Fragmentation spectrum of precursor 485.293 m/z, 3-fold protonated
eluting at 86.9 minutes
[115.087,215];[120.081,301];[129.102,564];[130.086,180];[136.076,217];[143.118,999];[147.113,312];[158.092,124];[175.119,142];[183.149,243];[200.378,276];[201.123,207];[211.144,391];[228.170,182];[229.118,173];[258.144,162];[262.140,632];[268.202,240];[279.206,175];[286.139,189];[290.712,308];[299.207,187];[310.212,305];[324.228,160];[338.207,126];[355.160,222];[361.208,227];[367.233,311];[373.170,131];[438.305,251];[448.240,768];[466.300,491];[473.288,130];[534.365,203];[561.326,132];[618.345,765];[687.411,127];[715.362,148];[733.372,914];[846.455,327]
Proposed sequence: [Carbamidomethyl]-IKPLVLDGLSVDK (0.65); or IK[Carbamidomethyl]PLVLDGLSVDK (0.05)
These differ only in where the modification sits.
Fragment matches (first sequence): a1 (143.118), y7 (733.372), y4 (448.240), y6 (618.345), y2 (262.140), y1-H2O (129.102), int PL (211.144), y8 (846.455), y1 (147.113), int PLV (310.212), int KPLV (438.305), int PL-CO (183.149), y3 (361.208), int LS (201.123), int LDG (286.139), b2 (299.207), y1-NH3 (130.086), int LD (229.118), int GLS (258.144), y7-H2O (715.362), y5 (561.326), int DGLS (373.170)

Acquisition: The sample is from Tenebrio molitor. Recorded for this sample: material: ovary; time: 1 days post-eclosion. Proteins were cut into peptides with trypsin. The mass spectrometer used was Q Exactive HF, with HCD as the fragmentation method.